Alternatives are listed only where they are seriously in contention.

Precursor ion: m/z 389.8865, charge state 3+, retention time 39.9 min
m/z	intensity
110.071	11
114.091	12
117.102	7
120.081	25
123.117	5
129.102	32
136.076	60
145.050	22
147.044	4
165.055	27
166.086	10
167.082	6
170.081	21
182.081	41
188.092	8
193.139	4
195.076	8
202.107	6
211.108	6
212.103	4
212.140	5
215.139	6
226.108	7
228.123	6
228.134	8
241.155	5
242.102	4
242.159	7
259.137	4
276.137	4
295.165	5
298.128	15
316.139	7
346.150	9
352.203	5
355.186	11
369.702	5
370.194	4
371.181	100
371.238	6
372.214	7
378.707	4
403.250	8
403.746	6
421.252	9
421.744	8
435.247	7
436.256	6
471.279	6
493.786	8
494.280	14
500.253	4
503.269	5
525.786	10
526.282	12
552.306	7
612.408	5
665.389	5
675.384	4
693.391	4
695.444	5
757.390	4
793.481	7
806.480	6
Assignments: y1 +Y 182.081, y2 +L 295.165, y4 +KE 552.306, y5 +I 665.389, y6 +K 793.481, b2 +VQ 228.134, b4 +M[+15.9949]K 503.269, b8++ 493.786, y8-H2O++ 525.786, y8-NH3++ 526.282, b2-NH3 211.108, Imm-Y 136.076
Match: VQM[+15.9949]KIKELY (99%)
Mods: oxidation on M3; Calculated mass: 1166.6369 Da; Error: +0.6 ppm; Share of listed intensity explained: 25%; Order not fixed by the main ion series: V1-Q2, K6-E7

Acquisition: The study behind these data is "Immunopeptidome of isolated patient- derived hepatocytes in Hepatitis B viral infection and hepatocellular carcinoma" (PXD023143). Sample species: Homo sapiens. Experimental condition: extract: HLA-I bound peptides (immunoprecipitation). These are peptides measured without any protease digest. Instrument = Orbitrap Fusion Lumos; fragmentation = HCD.